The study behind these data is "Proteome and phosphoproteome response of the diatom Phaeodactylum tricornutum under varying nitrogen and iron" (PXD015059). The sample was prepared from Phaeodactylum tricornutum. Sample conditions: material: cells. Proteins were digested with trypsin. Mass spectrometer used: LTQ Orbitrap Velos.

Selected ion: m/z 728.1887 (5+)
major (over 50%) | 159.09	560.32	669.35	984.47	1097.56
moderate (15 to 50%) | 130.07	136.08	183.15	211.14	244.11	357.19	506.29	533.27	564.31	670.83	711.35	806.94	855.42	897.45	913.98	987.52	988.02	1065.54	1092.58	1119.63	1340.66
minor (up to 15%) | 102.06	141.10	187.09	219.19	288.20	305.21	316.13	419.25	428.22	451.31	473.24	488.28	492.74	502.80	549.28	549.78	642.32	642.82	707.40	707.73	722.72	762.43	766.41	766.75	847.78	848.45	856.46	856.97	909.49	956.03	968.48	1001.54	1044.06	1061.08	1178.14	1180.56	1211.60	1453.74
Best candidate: (itraq8)-NSYWELWGLPLFDVK(itraq8)DPASVM(ox)FELR
Confidence in the match: almost certain
Formula: C157[13C]14H254N38[15N]2O45S
Calculated monoisotopic mass: 3635.8948 Da
Precursor mass error: +3.4 ppm
Cleavages seen: 20 of 24
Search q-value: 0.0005
Source protein: Multifunctional fusion protein (rbcS, A0T0E2)
Protein's organism: Phaeodactylum tricornutum
Neutral mass: 3635.907 Da
Order not shown by the fragments: W7-G8, S19-V20, F22-E23, L24-R25
What each peak is: y2 (288.20); y4 (564.31); y5 (711.35); y7 (897.45); y8 (968.48); y9 (1065.54); y9^2+ (533.27); y10 (1180.56); y11^2+ (806.94); y12^2+ (856.46); y13^2+ (913.98); y14^2+ (987.52); y15^2+ (1044.06); y16^2+ (1092.58); y17^3+ (766.41); b1 (419.25); b2 (506.29); b3 (669.35); b4 (855.42); b5 (984.47); b6 (1097.56); b8 (1340.66); b9 (1453.74); y9-CH4SO (1001.54); b2-H2O (488.28); int. LP-CO (183.15); int. LP (211.14); int. WG (244.11); int. WE (316.13); int. LWG (357.19); int. PLFD (473.24); int. DVK(itraq8)D (762.43); imm. E (102.06); imm. Y (136.08); imm. W (159.09); whole tag (305.21); y14^2+ 13C (988.02)